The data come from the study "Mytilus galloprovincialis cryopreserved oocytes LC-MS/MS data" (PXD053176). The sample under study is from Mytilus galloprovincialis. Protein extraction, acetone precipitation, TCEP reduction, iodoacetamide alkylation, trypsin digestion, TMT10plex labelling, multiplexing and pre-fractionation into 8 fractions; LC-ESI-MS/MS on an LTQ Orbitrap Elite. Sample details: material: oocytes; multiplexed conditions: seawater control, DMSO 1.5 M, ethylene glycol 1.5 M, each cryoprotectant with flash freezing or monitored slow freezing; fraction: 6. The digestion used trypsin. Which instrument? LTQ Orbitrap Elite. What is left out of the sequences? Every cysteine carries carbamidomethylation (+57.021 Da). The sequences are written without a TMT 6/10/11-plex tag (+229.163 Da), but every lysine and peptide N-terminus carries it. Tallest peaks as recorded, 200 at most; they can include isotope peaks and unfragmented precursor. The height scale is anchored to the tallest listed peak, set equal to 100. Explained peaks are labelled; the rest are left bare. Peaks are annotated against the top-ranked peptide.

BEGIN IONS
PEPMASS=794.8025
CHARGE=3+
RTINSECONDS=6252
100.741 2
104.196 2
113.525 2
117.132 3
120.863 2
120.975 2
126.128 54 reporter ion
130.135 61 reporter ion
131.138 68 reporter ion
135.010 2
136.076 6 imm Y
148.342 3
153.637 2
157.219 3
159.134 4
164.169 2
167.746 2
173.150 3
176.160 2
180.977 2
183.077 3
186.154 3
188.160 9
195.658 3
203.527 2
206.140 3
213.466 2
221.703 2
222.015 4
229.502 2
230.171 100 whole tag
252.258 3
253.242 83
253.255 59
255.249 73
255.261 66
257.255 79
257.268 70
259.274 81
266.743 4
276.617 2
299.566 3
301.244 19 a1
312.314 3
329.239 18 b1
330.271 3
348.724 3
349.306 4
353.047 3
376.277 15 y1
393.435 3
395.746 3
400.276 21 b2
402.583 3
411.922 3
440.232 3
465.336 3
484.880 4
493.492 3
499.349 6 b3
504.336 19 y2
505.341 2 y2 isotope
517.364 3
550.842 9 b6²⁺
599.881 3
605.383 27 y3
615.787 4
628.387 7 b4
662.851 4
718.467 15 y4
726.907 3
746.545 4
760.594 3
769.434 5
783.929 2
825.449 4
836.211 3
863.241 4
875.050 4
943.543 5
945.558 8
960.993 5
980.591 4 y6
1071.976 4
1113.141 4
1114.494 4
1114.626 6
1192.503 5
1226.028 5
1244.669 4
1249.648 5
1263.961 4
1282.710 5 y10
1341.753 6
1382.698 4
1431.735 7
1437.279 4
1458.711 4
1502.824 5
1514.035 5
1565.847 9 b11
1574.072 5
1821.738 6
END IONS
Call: VAVEKDTGGSYVITQK
Estimated confidence: near certain
Chemical formula: C98[13C]12H183N22[15N]3O32 | Error: +3.4 ppm | Cleavages seen: 11 of 15 | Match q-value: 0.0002 | Organism: Mytilus galloprovincialis